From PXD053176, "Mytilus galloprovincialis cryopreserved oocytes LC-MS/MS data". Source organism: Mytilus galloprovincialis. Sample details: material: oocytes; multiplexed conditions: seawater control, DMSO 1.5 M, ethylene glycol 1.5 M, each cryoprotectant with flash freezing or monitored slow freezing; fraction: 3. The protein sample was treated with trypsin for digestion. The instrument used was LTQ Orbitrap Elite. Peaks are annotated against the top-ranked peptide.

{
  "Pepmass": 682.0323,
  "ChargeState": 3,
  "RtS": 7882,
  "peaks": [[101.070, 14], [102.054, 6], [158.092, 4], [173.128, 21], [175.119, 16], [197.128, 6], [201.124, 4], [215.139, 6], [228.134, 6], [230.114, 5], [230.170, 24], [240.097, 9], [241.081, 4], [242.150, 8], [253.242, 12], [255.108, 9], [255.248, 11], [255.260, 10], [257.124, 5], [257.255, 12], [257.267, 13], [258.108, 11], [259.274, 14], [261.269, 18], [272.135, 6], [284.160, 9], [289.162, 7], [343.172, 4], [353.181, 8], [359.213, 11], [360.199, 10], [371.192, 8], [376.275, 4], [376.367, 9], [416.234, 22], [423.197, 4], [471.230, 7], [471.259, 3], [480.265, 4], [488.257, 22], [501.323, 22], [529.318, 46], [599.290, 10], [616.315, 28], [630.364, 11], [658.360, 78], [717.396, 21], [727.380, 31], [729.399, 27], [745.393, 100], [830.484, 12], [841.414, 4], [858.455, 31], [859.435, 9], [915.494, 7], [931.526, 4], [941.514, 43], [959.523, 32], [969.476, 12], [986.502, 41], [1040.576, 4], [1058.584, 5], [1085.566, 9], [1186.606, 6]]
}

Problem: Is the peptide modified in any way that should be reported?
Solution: Yes (a TMT 6/10/11-plex tag on the N-terminus).

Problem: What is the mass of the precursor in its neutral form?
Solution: 2043.075 Da = 3 × (m/z − 1.00728).

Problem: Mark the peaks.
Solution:
- 175.119: y1+ +R
- 289.162: y2+ +N
- 360.199: y3+ +A
- 488.257: y4+ +Q
- 616.315: y5+ +Q
- 729.399: y6+ +L
- 986.502: y8+ +QE
- 1085.566: y9+ +V
- 1186.606: y10+ +T
- 359.213: b1+ +(+229.16)-E
- 416.234: b2+ +G
- 529.318: b3+ +I
- 658.360: b4+ +E
- 745.393: b5+ +S
- 959.523: b7+ +LT
- 1058.584: b8+ +V
- 158.092: y1-NH3+
- 272.135: y2-NH3+
- 343.172: y3-NH3+
- 471.230: y4-NH3+
- 599.290: y5-NH3+
- 841.414: y7-NH3+
- 969.476: y8-NH3+
- 727.380: b5-H2O+
- 941.514: b7-H2O+
- 1040.576: b8-H2O+
- 501.323: a3+
- 630.364: a4+
- 717.396: a5+
- 931.526: a7+
- 173.128: int. SL-CO
- 197.128: int. LT-H2O
- 201.124: int. SL
- 215.139: int. LT
- 228.134: int. VQ
- 230.114: int. QE-CO
- 240.097: int. QE-H2O
- 242.150: int. LQ
- 257.124: int. QQ
- 258.108: int. QE
- 353.181: int. QEL-H2O
- 371.192: int. QEL
- 101.070: imm Q
- 102.054: imm E
- 230.170: tag ion

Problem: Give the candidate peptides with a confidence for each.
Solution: {"(+229.16)-EGIESLTVQELQQANR": "high, 99%"}

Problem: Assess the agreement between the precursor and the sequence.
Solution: Calc. m/z 682.0339, error -2.4 ppm.

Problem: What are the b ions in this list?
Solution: b1, b2, b3, b4, b5, b7 and b8.

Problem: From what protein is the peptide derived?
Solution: Mitochondrial proton/calcium exchanger protein (MGAL_10B055056, A0A8B6GYG8), residues 376 to 391.